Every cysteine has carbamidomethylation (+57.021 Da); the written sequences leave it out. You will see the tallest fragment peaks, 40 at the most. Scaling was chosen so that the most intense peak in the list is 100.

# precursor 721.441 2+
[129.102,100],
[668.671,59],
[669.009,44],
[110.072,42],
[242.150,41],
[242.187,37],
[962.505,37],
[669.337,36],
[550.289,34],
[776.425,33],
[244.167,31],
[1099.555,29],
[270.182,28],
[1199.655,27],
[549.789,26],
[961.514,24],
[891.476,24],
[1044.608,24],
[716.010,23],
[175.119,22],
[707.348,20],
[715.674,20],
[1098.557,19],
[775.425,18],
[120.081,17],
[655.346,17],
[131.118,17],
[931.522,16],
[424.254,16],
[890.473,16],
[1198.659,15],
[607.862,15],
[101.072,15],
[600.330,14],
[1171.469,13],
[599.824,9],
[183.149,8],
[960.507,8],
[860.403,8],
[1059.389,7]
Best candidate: KVAVLDFVKPTPK
Confidence: 90%
PTMs: none
Calculated mass: 1440.8704 Da
Intensity explained: 22%
Backbone bonds with an ion: 4 of 12
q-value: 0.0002
Order taken from the database: K1-V2, A3-V4, D6-T11, P12-K13
Labelled peaks: 120.08 (immonium F), 129.10 (y_1-H2O), 244.17 (y_2), 424.25 (y_4-H2O), 607.86 (y_11++), 931.52 (y_8), 1044.61 (y_9)

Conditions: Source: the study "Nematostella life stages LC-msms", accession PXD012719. Material from Nematostella vectensis was analysed. Protease used: trypsin. Instrument = Q Exactive; fragmentation = HCD.